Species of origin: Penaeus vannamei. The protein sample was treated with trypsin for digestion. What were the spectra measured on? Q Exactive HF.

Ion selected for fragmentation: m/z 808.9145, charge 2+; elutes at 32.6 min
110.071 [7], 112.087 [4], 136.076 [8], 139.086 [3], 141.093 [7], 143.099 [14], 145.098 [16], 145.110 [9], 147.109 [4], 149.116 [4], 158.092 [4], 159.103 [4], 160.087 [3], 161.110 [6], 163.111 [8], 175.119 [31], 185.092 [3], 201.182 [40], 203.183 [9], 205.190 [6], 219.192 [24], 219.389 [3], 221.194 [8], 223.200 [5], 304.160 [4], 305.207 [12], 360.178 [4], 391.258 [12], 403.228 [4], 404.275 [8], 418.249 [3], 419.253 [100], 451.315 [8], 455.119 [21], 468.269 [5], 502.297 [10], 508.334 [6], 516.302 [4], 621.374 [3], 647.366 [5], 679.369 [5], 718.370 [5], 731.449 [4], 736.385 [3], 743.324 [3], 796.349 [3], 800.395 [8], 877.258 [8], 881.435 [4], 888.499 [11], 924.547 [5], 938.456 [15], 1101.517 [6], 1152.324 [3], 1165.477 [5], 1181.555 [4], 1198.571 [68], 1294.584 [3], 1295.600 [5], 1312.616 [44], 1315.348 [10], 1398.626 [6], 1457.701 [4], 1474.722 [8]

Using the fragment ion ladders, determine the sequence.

Precursor (2+) at m/z 808.9145: neutral mass 1615.814 Da.

y series, C-terminal residue first, counted from water plus a proton (19.018):
y1 175.119: +156.101 = R
y2 304.160: +129.041 = E
y3 403.228: +99.068 = V
y4 502.297: +99.069 = V
y6 718.370: +216.073 = a gap that may be D + T, or E + S (this step gives no order)
y7 881.435: +163.065 = Y
y8 938.456: +57.021 = G
y9 1101.517: +163.061 = Y
y10 1198.571: +97.054 = P
What remains between the final y ion and the whole peptide (MH+)? 418.25 = N with the terminal +304.21

The b ions, taken from the N-terminus, build up from a proton (1.007):
b1 419.253: +418.246 = N with the terminal +304.21
b2 516.302: +97.049 = P
b3 679.369: +163.067 = Y
b4 736.385: +57.016 = G

Partial sequence: [iTRAQ8plex]-NPYGY{216.073}VVER.

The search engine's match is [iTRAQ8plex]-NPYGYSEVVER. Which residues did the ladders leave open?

Gap 216.073 -> SE (216.075)
Peptide mass: 1615.815 Da (calculated).

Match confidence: 99%
Fragment matches: b_1 419.253; y_10 1198.571; y_1 175.119; y_8 938.456; a_1 391.258; y_4 502.297; imm(Y) 136.076; parent-NH3 2+ 800.395; y_9 1101.517; y_6 718.370; b_3 679.369; b_2 516.302; y_2 304.160; imm(R-NH3) 112.087; y_1-NH3 158.092; y_10-NH3 1181.555; y_3 403.228; y_7 881.435; b_4 736.385